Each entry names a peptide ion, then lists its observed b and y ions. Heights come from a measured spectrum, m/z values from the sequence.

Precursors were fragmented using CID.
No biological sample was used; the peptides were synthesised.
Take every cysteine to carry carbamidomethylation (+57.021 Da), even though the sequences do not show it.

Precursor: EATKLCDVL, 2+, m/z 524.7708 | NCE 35
[
459.223 | 1.00 b8 2+
506.228 | 0.45 y4
460.250 | 0.20 y8 2+
917.440 | 0.18 b8
215.618 | 0.09 b4 2+
346.197 | 0.09 y3
619.312 | 0.09 y5
201.087 | 0.08 b2
818.371 | 0.08 b7
848.455 | 0.07 y7
231.170 | 0.06 y2
703.344 | 0.06 b6
747.407 | 0.06 y6
543.314 | 0.03 b5
919.492 | 0.03 y8
302.135 | 0.02 b3
409.689 | 0.02 b7 2+
424.731 | 0.02 y7 2+
430.230 | 0.02 b4
]

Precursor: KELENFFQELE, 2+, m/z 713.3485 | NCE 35
[
639.822 | 1.00 b10 2+
583.280 | 0.72 b9 2+
1165.552 | 0.54 b9
1036.510 | 0.33 b8
908.451 | 0.30 b7
761.383 | 0.27 b6
665.314 | 0.24 y5
518.246 | 0.23 y4
500.271 | 0.22 b4
1278.636 | 0.15 b10
261.145 | 0.13 y2
812.383 | 0.10 y6
926.425 | 0.10 y7
371.229 | 0.09 b3
614.314 | 0.08 b5
390.187 | 0.05 y3
518.759 | 0.05 b8 2+
1055.468 | 0.04 y8
258.145 | 0.03 b2
1168.552 | 0.03 y9
]

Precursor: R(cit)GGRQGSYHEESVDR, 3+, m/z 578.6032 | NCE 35
[
780.345 | 1.00 b14 2+
734.332 | 0.62 y6
436.199 | 0.42 y7 2+
500.739 | 0.33 b9 2+
605.289 | 0.31 y5
863.412 | 0.27 b8
476.246 | 0.22 y4
175.119 | 0.19 y1
871.390 | 0.18 y7
629.782 | 0.17 b11 2+
556.295 | 0.16 b5
700.349 | 0.11 b7
517.731 | 0.10 y8 2+
561.247 | 0.10 y9 2+
673.298 | 0.09 b12 2+
653.787 | 0.08 y11 2+
389.214 | 0.04 y3
428.236 | 0.04 b4
290.146 | 0.03 y2
589.757 | 0.03 y10 2+
613.316 | 0.03 b6
731.837 | 0.03 y12 2+
1000.471 | 0.03 b9
1034.454 | 0.03 y8
1178.507 | 0.03 y10
307.162 | 0.02 b6 2+
722.832 | 0.02 b13 2+
760.348 | 0.02 y13 2+
1121.486 | 0.01 y9
]

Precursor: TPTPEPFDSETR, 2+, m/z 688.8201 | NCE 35
[
1077.485 | 1.00 y9
851.389 | 0.86 y7
589.770 | 0.78 y10 2+
492.241 | 0.34 y4
539.246 | 0.33 y9 2+
885.399 | 0.23 b8
276.167 | 0.21 y2
1178.532 | 0.16 y10
426.198 | 0.13 y7 2+
526.251 | 0.13 b5
1101.474 | 0.12 b10
638.296 | 0.09 y11 2+
300.155 | 0.08 b3
980.432 | 0.08 y8
199.108 | 0.06 b2
607.268 | 0.06 y5
754.337 | 0.04 y6
623.304 | 0.02 b6
405.209 | 0.01 y3
490.720 | 0.01 y8 2+
770.372 | 0.01 b7
]

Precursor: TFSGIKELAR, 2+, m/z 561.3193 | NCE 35
[
437.261 | 1.00 y8 2+
873.515 | 0.66 y8
616.378 | 0.54 y5
488.283 | 0.42 y4
786.483 | 0.27 y7
510.795 | 0.23 y9 2+
359.240 | 0.17 y3
393.177 | 0.13 b4
249.123 | 0.12 b2
729.462 | 0.11 y6
175.119 | 0.07 y1
506.261 | 0.06 b5
308.692 | 0.05 y5 2+
763.398 | 0.05 b7
947.520 | 0.05 b9
246.156 | 0.04 y2
317.682 | 0.03 b6 2+
336.155 | 0.03 b3
365.235 | 0.03 y6 2+
474.263 | 0.02 b9 2+
634.356 | 0.02 b6
876.483 | 0.02 b8
]

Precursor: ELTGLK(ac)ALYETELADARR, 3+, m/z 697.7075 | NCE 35
[
789.418 | 1.00 y13 2+
874.471 | 0.45 y15 2+
704.365 | 0.39 y12 2+
924.994 | 0.37 y16 2+
612.304 | 0.13 y10 2+
845.960 | 0.11 y14 2+
668.846 | 0.09 y11 2+
530.773 | 0.03 y9 2+
243.134 | 0.02 b2
402.257 | 0.02 y3
466.251 | 0.02 y8 2+
514.287 | 0.02 b5
684.393 | 0.02 b6
344.182 | 0.01 b3
]